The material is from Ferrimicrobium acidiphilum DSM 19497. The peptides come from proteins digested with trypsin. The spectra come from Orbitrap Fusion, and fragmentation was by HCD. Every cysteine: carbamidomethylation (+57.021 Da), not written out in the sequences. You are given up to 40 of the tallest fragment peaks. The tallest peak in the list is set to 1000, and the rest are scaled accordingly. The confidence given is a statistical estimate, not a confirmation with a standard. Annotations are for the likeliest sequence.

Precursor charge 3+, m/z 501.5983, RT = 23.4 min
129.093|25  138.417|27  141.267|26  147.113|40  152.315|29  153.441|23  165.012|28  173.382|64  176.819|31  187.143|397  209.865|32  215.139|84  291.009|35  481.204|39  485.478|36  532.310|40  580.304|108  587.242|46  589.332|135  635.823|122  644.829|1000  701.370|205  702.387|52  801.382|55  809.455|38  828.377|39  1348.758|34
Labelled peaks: y1 (147.11); y5 (532.31); y6 (589.33); y11^2+ (580.30); y12^2+ (644.83); y13^2+ (701.37); b2 (215.14); b7 (801.38); y12-H2O^2+ (635.82); a2 (187.14)
Suggested sequence: TLEDRGELGASQVK (confidence 99%)
Elemental formula: C62H107N19O24 | Precursor error: -0.4 ppm | Intensity explained: 78% | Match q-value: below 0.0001 | From protein: Aspartyl/glutamyl-tRNA(Asn/Gln) amidotransferase subunit B (gatB, A0A0D8FYL8) | Position in protein: 382-395 | Protein's organism: Ferrimicrobium acidiphilum | Termini: one end was not made by the enzyme | Order taken from the database: D4-E7, A10-V13